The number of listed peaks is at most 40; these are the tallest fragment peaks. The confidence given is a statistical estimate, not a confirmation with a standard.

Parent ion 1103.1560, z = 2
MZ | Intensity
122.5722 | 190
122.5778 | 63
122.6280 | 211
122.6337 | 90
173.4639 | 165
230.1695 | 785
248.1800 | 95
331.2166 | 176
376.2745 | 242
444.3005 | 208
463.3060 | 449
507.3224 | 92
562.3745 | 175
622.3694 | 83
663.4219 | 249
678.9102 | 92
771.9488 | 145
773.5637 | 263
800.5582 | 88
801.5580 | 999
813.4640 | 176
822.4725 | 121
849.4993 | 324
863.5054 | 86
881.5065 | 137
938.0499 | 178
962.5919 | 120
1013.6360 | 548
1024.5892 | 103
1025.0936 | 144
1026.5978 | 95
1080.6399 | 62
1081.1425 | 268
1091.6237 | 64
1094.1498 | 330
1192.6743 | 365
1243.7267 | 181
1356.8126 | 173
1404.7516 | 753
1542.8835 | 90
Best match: (tmt)-TLK(tmt)PDTEIWTVSK(tmt), 0.99
Bond coverage: 11 of 12
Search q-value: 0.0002
Precursor neutral mass: 2204.297 Da
Peak annotations: [(230.1695, "tag ion"), (331.2166, "b1"), (376.2745, "y1"), (444.3005, "b2"), (463.3060, "y2"), (562.3745, "y3"), (622.3694, "b7²⁺"), (663.4219, "y4"), (678.9102, "b8²⁺"), (771.9488, "b9²⁺"), (773.5637, "a3"), (801.5580, "b3"), (813.4640, "b10-H2O²⁺"), (822.4725, "b10²⁺"), (849.4993, "y5"), (881.5065, "y11²⁺"), (938.0499, "y12²⁺"), (962.5919, "y6"), (1013.6360, "b5"), (1091.6237, "y7"), (1094.1498, "prec-H2O²⁺"), (1192.6743, "y8"), (1243.7267, "b7"), (1356.8126, "b8"), (1404.7516, "y10"), (1542.8835, "b9")]

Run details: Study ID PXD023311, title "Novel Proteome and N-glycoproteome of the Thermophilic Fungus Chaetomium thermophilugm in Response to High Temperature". Species of origin: Thermochaetoides thermophila. The peptides result from digestion with trypsin. The fragmentation method was HCD, and the measurements were made on Q Exactive Plus.